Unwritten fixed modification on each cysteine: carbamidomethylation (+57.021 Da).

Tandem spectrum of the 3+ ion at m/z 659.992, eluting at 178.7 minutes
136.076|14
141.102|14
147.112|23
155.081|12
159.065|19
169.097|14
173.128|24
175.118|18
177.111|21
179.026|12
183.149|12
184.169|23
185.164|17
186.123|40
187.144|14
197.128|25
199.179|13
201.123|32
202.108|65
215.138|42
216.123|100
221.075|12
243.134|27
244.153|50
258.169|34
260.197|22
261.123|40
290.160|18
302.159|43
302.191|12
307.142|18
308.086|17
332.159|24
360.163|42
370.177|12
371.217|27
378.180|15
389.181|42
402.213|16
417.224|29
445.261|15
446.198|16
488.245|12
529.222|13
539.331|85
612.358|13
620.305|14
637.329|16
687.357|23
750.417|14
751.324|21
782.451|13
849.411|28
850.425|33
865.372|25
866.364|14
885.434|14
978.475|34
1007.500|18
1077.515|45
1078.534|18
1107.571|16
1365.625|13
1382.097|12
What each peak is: y1 = 147.112 | y2 = 307.142 | y3 = 378.180 | y5 = 620.305 | y8 = 849.411 | y10 = 1077.515 | b2 = 261.123 | b3 = 332.159 | b4 = 389.181 | b5 = 488.245
Peptide call: (+42.01)-AFAGVLNDADISAALEACK
Confidence: 0.99
Modifications: acetylation on the N-terminus
Calculated monoisotopic mass: 1976.9513 Da
Matched intensity: 17%
Bonds covered: 10 of 18
Source protein: Parvalbumin (pvalb4, Q6IMW7)
Species: Danio rerio
Stretches of unproven order: A1-F2, L6-A9, D10-I11, S12-A14, L15-E16

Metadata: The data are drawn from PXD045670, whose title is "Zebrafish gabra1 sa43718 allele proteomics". Sampled organism(s): Danio rerio. Sample details: material: whole brain homogenate. Enzymatic digestion was performed using trypsin. Instrument used: Q Exactive.